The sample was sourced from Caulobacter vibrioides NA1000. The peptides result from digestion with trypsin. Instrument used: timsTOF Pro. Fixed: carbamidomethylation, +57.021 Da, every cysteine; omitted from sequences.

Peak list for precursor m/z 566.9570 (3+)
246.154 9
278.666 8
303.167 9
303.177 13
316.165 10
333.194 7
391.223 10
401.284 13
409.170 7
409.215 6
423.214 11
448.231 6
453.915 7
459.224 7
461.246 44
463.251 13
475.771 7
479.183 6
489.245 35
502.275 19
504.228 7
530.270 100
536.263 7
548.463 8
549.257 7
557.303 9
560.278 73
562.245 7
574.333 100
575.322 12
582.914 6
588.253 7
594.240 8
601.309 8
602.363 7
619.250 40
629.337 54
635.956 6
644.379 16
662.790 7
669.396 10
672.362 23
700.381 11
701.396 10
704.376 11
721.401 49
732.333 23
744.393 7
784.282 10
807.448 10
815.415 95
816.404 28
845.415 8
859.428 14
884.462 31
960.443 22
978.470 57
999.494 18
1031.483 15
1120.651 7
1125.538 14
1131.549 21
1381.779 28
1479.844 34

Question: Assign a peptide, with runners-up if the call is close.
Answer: RFPEVADYFLQSAR, probability 99%

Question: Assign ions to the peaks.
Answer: 574.33 = y5+ | 530.27 = b4+ | 815.42 = b7+ | 978.47 = b8+ | 629.34 = b5+ | 721.40 = y6+ | 461.25 = y4+ | 884.46 = y7+ | 960.44 = b8-H2O+ | 502.28 = a4+ | 999.49 = y8+ | 1125.54 = b9+ | 700.38 = b6+ | 704.38 = y6-NH3+ | 316.17 = y3-NH3+ | 557.30 = y5-NH3+ | 246.15 = y2+ | 278.67 = y5-H2O++ | 333.19 = y3+

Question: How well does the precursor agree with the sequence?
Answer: The m/z calculates to 566.9581, so the error is -2.0 ppm.